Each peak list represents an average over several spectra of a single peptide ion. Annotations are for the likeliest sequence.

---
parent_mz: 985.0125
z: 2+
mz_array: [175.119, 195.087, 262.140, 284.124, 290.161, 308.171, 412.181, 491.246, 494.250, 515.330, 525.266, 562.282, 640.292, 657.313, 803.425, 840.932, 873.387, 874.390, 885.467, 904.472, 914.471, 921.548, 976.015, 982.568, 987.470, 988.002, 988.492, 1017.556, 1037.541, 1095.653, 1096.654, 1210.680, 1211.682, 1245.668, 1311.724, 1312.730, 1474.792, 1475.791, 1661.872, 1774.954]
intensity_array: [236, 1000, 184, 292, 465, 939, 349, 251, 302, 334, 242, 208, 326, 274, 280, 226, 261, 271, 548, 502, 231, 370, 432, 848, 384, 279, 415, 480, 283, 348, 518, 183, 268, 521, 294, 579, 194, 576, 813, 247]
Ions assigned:
ion	m/z
y1	175.12
b2	195.09
b3-H2O	290.16
b3	308.17
b4	494.25
b5	657.31
b7	873.39
b7+i	874.39
prec-H2O(2+)	976.02
y10	1096.65
y11	1211.68
y12	1312.73
y13	1475.79
y14	1661.87
y15	1774.95
Ranking:
1) HGIWYTDLPAALDVIQ[Deamidated]R 90%
Theoretical neutral mass: 1968.0105 Da
Species: Escherichia coli
Order not fixed by the main ion series: H1-G2, L8-Q16

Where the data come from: Sampled organism(s): Escherichia coli. Fragmentation was done with HCD.